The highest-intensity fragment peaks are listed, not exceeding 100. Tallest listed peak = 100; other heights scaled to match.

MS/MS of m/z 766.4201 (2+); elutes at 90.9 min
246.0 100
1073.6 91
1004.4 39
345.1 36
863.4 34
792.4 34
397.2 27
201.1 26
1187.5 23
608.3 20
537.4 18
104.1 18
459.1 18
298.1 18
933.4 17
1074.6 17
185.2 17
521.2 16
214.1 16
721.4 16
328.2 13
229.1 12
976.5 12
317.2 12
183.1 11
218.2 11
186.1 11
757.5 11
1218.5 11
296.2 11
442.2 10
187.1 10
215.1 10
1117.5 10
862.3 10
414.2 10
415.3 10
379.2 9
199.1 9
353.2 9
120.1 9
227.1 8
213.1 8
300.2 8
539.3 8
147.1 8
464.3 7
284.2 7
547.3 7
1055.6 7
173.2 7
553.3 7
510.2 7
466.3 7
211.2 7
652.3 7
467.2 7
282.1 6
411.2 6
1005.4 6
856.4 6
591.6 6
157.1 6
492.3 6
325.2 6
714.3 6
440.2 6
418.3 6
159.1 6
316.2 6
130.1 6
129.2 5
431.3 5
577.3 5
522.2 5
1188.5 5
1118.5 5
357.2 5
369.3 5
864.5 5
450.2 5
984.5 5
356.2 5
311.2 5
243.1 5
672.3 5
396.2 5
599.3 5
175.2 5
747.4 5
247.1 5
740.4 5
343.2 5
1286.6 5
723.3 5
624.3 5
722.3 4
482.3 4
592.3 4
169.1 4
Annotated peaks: 120.1 Imm-F, 147.1 y1, 201.1 y2-NH3, 218.2 y2, 229.1 b2-NH3, 246.0 b2, 300.2 y3-NH3, 317.2 y3, 328.2 b3-NH3, 345.1 b3, 442.2 b4-NH3, 459.1 b4, 464.3 y4, 521.2 y5, 522.2 y5 iso1, 537.4 y11 2+, 539.3 b5-NH3, 608.3 y6, 652.3 b6-NH3, 721.4 y7, 723.3 b7-NH3, 740.4 b7, 757.5 parent-H2O 2+, 792.4 y8, 863.4 y9, 864.5 y9 iso1, 976.5 y10, 1055.6 y11-H2O, 1073.6 y11, 1074.6 y11 iso1, 1187.5 y12, 1188.5 y12 iso1
Peptide: MNVNPLAALSGFVAK
Confidence: almost certain
Mods: none | Error: +1.8 ppm | Intensity explained: 52% | Bond coverage: 13 of 14 | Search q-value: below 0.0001 | Species: Salmonella phage | Observed mass: 1530.826 Da

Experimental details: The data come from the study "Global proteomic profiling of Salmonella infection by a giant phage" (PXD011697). Material from Salmonella phage SPN3US was analysed. Conditions of this sample: material: cells; medium: M9CA medium with glucose. Proteolysis: trypsin. Mass spectrometer used: Orbitrap Fusion Lumos. Fragment m/z values are accurate only to about 0.5.